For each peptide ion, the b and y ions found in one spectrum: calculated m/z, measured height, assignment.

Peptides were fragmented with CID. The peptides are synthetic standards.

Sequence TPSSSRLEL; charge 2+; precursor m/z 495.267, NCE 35
444.743/1000 "y8 2+"
429.719/622 "b8 2+"
791.426/549 "y7"
704.394/226 "y6"
199.108/204 "b2"
617.362/168 "y5"
858.432/82 "b8"
396.217/74 "y7 2+"
729.389/65 "b7"
530.330/36 "y4"
616.305/35 "b6"
888.479/30 "y8"
286.140/27 "b3"
373.172/27 "b4"
365.198/24 "b7 2+"
374.229/17 "y3"
261.145/15 "y2"
460.204/8 "b5"
308.656/6 "b6 2+"
309.184/3 "y5 2+"
352.701/3 "y6 2+"

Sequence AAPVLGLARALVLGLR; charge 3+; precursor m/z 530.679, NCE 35
724.477/1000 "y14 2+"
623.406/732 "b13 2+"
345.224/405 "y3"
566.864/391 "b12 2+"
569.875/321 "y11 2+"
557.377/310 "y5"
517.329/289 "b11 2+"
458.309/268 "y4"
425.269/191 "b9 2+"
460.787/176 "b10 2+"
626.417/151 "y12 2+"
452.287/150 "b5"
741.498/96 "y7"
651.916/92 "b14 2+"
920.568/84 "b10"
449.303/56 "y8 2+"
675.951/55 "y13 2+"
670.461/49 "y6"
541.364/44 "y10 2+"
288.203/35 "y2"
1033.652/30 "b11"
622.392/26 "b7"
693.429/25 "b8"
509.308/25 "b6"
339.203/21 "b4"
708.458/20 "b15 2+"
279.192/16 "y5 2+"
335.734/13 "y6 2+"
1132.720/11 "b12"
175.119/9 "y1"
173.116/7 "y3 2+"
849.531/7 "b9"
240.134/5 "b3"
229.658/5 "y4 2+"
759.996/4 "y15 2+"
371.253/2 "y7 2+"
897.599/1 "y8"
968.636/1 "y9"

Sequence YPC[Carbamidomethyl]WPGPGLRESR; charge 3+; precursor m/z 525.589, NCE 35
484.767/1000 "y9 2+"
657.822/860 "y11 2+"
577.807/353 "y10 2+"
706.349/296 "y12 2+"
704.286/194 "b5"
262.151/161 "y2"
421.154/142 "b3"
607.233/116 "b4"
436.241/82 "y8 2+"
261.123/70 "b2"
407.730/36 "y7 2+"
700.824/21 "b12 2+"
761.308/16 "b6"
717.400/10 "y6"
175.119/9 "y1"
660.379/9 "y5"
592.787/8 "b10 2+"
359.204/8 "y6 2+"
547.295/7 "y4"
391.194/5 "y3"
814.453/4 "y7"
915.382/4 "b8"
858.360/4 "b7"
196.100/4 "y3 2+"
1028.466/3 "b9"
274.151/2 "y4 2+"
871.474/1 "y8"
968.527/1 "y9"

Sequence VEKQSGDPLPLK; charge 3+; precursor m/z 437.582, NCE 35
541.814/1000 "y10 2+"
606.335/651 "y11 2+"
567.386/631 "y5"
284.197/481 "y5 2+"
372.680/479 "b7 2+"
357.213/231 "b3"
357.250/231 "y3"
229.118/185 "b2"
744.352/175 "b7"
477.748/54 "b9 2+"
477.766/54 "y9 2+"
682.413/48 "y6"
341.710/44 "y6 2+"
582.817/38 "b11 2+"
470.334/35 "y4"
421.206/34 "b8 2+"
315.166/27 "b6 2+"
147.113/22 "y1"
954.489/20 "b9"
954.525/20 "y9"
629.325/19 "b6"
526.275/19 "b10 2+"
739.435/16 "y7"
260.197/14 "y2"
413.737/12 "y8 2+"
485.272/12 "b4"
572.304/11 "b5"
826.467/11 "y8"
286.656/10 "b5 2+"
370.221/6 "y7 2+"
841.405/6 "b8"
243.140/3 "b4 2+"
179.110/1 "b3 2+"
179.128/1 "y3 2+"